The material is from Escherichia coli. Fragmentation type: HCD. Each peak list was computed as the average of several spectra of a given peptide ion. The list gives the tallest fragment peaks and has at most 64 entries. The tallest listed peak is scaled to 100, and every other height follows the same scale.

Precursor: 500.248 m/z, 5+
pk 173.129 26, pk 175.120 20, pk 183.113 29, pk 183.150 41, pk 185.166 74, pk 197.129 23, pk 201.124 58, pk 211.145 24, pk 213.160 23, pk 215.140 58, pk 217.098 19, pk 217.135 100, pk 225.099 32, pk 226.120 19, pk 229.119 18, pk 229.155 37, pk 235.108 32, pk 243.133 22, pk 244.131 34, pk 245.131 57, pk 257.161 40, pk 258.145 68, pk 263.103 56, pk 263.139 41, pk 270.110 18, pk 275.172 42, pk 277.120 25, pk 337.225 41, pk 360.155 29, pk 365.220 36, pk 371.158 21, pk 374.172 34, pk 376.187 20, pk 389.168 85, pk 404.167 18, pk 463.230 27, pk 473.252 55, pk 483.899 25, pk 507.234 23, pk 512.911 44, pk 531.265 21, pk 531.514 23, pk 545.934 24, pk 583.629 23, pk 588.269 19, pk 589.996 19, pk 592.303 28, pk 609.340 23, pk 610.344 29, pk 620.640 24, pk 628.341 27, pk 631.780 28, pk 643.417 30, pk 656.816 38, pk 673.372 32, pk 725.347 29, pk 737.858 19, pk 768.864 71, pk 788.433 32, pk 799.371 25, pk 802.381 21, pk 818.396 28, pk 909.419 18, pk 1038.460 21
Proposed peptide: FDIPFELVSHEGLSRNEHDQK
Posterior probability: 99%
Competing matches: nothing close
Modifications: none; Monoisotopic mass: 2496.2034 Da; Share of listed intensity explained: 28%; Cleavages seen: 8 of 20; Order not fixed by the main ion series: F1-D2, P4-E6, E11-D19, Q20-K21
Fragment assignments: a2 235.108; y2-H2O 257.161; y2-NH3 258.145; b2 263.103; y2 275.172; int. PFE 374.172; b3 376.187; y12^3 483.899; y13^3 512.911; y14^3 545.934; y15^3 583.629; y11^2 656.816; y12^2 725.347; y13^2 768.864; y14^2 818.396; y7-NH3 909.419